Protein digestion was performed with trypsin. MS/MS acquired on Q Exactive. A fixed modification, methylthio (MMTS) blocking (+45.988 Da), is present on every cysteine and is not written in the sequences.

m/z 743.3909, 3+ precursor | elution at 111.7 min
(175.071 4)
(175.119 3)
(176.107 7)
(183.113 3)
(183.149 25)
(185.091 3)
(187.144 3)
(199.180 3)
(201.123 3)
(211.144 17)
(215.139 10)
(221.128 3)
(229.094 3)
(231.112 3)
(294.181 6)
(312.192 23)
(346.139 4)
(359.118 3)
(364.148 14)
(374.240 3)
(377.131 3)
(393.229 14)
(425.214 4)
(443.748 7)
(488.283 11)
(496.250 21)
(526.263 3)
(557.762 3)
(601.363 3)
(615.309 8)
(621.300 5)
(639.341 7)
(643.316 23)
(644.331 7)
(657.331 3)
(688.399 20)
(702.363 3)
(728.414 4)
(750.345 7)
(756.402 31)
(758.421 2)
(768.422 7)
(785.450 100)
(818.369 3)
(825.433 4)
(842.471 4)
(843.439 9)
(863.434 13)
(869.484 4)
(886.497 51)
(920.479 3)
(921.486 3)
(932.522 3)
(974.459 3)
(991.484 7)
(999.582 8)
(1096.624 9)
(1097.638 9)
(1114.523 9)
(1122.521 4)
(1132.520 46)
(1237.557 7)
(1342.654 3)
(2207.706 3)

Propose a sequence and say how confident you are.
VTSHAFISSSDPITPSINNLK
Match confidence: almost certain

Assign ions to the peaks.
175.071 internal-SS | 183.113 b2-H2O | 183.149 internal-PI-CO | 185.091 internal-PS | 187.144 internal-IT-CO | 201.123 b2 | 211.144 internal-PI | 215.139 internal-IT | 229.094 internal-NN | 294.181 internal-PIT-H2O | 312.192 internal-PIT | 374.240 y3 | 377.131 internal-SSSD | 393.229 y7²⁺ | 425.214 b4 | 443.748 y8²⁺ | 488.283 y4 | 496.250 b5 | 526.263 internal-PSINN | 557.762 b11-H2O²⁺ | 601.363 y5 | 639.341 internal-PSINNL | 643.316 b6 | 688.399 y6 | 756.402 b7 | 768.422 y7-NH3 | 785.450 y7 | 825.433 b8-H2O | 843.439 b8 | 869.484 y8-NH3 | 886.497 y8 | 999.582 y9 | 1096.624 y10 | 1114.523 b11-H2O | 1132.520 b11 | 1342.654 b13

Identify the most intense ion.
The peak at m/z 785.450 belongs to y7, i.e. the last 7 residues (PSINNLK), charge 1+.